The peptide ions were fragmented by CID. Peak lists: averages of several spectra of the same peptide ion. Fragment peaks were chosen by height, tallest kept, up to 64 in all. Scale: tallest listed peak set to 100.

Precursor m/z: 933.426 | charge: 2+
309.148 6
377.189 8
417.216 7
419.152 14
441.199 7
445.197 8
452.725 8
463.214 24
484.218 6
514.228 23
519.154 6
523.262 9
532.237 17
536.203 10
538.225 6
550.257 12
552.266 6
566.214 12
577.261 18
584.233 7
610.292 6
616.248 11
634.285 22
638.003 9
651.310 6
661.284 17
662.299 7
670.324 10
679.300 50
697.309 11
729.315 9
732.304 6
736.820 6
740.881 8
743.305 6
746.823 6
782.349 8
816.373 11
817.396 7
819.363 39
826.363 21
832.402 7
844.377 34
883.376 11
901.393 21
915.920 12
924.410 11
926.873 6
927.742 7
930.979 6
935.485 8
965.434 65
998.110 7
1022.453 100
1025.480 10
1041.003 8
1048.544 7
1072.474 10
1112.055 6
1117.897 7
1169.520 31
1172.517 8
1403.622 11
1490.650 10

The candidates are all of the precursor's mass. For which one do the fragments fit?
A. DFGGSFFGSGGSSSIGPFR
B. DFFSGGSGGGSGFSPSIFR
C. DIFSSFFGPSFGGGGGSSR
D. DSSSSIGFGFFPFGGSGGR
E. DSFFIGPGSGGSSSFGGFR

Select C (DIFSSFFGPSFGGGGGSSR).

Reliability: almost certain
Peak identities: 577.261 [y7], 634.285 [y8], 965.434 [y11], 1022.453 [y12], 1169.520 [y13], 1490.650 [y16], 819.363 [y17^2], 463.214 [b4], 697.309 [b6], 844.377 [b7], 901.393 [b8], 1403.622 [b14], 736.820 [y16-H2O^2], 532.237 [b5-H2O], 679.300 [b6-H2O], 826.363 [b7-H2O], 816.373 [a7], 924.410 [parent-H2O^2]